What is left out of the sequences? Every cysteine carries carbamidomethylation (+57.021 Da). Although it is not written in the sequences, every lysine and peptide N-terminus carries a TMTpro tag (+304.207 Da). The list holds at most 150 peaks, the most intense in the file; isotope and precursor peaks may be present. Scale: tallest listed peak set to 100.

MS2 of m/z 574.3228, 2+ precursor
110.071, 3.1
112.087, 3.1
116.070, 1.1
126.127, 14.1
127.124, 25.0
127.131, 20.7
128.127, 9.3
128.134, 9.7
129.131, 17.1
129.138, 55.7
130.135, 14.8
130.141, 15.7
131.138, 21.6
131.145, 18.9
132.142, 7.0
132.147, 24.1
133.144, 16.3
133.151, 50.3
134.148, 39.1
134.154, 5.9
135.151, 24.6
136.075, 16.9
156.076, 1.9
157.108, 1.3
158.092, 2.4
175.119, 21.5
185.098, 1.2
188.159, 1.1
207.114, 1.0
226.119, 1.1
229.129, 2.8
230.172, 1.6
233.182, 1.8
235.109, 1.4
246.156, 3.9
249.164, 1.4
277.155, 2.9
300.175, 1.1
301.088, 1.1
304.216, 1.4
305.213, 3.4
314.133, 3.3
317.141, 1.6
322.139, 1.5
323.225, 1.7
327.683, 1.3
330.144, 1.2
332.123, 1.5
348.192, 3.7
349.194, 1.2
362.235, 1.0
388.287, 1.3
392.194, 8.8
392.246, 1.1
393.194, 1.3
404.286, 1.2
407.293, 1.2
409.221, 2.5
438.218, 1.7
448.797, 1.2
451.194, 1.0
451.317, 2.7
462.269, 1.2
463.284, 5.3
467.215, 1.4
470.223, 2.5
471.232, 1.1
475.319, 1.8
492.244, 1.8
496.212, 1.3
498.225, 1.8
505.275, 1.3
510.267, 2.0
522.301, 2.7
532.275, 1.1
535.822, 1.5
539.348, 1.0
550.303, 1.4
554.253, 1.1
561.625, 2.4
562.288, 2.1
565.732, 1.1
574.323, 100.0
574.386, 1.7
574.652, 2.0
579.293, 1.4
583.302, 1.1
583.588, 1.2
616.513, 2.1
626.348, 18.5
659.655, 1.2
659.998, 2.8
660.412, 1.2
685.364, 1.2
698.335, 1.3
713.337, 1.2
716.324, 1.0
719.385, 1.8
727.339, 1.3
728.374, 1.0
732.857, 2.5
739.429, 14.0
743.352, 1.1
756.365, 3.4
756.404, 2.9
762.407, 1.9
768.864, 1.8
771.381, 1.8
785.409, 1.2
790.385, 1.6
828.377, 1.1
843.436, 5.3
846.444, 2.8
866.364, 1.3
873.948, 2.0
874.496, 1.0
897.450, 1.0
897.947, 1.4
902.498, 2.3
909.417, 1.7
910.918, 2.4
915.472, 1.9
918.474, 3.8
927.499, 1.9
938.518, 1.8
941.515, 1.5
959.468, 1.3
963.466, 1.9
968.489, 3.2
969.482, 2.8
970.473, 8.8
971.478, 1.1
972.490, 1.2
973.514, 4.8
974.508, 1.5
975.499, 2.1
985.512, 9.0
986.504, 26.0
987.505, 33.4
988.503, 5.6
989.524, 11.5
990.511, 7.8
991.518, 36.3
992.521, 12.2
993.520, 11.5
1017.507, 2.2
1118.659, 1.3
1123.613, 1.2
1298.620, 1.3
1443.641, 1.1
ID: SAYLYAR (prob. 99%)
Calculated mass: 1146.6358 Da; Precursor error: -4.1 ppm; Cleavages seen: 6 of 6; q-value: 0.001; Precursor neutral mass: 1146.631 Da; Specificity: one end was not made by the enzyme
Assignments: y1 175.119, y2 246.156, y3 409.221, y4 522.301, y5 685.364, y6 756.404, b1 392.246, b2 463.284, b3 626.348, b4 739.429, b5 902.498, y1-H2O 157.108, y1-NH3 158.092, y2-NH3 229.129, y3-NH3 392.194, y4-NH3 505.275, a5 874.496, parent++ 574.323, AYL internal 348.192, Imm-R-NH3 112.087, Imm-Y 136.075, whole tag 305.213, reporter 126.127, reporter 127.124, reporter 127.131, reporter 128.127, reporter 128.134, reporter 129.131, reporter 129.138, reporter 130.135, reporter 130.141, reporter 131.138, reporter 131.145, reporter 132.142, reporter 132.147, reporter 133.144, reporter 133.151, reporter 134.148, reporter 134.154, reporter 135.151, AYL internal 13C 349.194, y3-NH3 13C 393.194

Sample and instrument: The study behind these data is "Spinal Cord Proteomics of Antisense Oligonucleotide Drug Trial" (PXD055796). The sample comes from Homo sapiens. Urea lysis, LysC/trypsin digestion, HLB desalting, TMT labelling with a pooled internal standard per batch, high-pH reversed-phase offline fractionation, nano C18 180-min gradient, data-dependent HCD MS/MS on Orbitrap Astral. The sample: run type: fraction series; material: spinal cord tissue; extract: high-pH reversed-phase peptide fraction; fraction: 86. Digestion protease: trypsin. How were the spectra acquired? On Orbitrap Astral, using HCD.